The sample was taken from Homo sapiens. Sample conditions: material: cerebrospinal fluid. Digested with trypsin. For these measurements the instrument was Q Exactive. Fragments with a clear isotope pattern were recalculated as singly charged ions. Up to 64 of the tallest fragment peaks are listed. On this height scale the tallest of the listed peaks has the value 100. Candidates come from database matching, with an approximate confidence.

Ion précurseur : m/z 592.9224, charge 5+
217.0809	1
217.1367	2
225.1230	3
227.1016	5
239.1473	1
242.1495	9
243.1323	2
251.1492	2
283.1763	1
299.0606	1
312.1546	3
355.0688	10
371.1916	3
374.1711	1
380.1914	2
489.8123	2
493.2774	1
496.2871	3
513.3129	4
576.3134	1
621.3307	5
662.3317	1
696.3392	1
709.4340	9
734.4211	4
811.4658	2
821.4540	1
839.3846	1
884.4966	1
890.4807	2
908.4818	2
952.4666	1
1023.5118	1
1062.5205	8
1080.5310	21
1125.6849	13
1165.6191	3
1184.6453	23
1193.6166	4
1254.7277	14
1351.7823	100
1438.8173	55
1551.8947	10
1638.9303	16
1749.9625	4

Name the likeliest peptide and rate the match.
1) LQELHLSSN(deam)GLESLSPEFLRPVPQLR - 99%

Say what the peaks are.
513.3129 [y4+] | 709.4340 [y6+] | 489.8123 [y8++] | 1125.6849 [y9+] | 1254.7277 [y10+] | 1351.7823 [y11+] | 1438.8173 [y12+] | 1551.8947 [y13+] | 1638.9303 [y14+] | 884.4966 [y15++] | 242.1495 [b2+] | 371.1916 [b3+] | 621.3307 [b5+] | 734.4211 [b6+] | 821.4540 [b7+] | 908.4818 [b8+] | 1023.5118 [b9+] | 1080.5310 [b10+] | 1193.6166 [b11+] | 496.2871 [y4-NH3+] | 1749.9625 [y15-H2O+] | 225.1230 [b2-NH3+] | 890.4807 [b8-H2O+] | 1062.5205 [b10-H2O+] | 696.3392 [b13-H2O++] | 1165.6191 [a11+] | 217.0809 [int ES] | 227.1016 [int PE] | 243.1323 [int EL] | 251.1492 [int LH] | 374.1711 [int PEF] | 380.1914 [int ELH] | 493.2774 [int ELHL]

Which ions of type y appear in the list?
y4, y6, y8, y9, y10, y11, y12, y13, y14 and y15.

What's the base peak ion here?
The peak at m/z 1351.7823 comes from y11+, that is, the last 11 residues (PEFLRPVPQLR), charge 1+.

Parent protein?
Leucine-rich alpha-2-glycoprotein (LRG1, P02750), residues 94 to 119.

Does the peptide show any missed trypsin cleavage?
Missed sites: 0.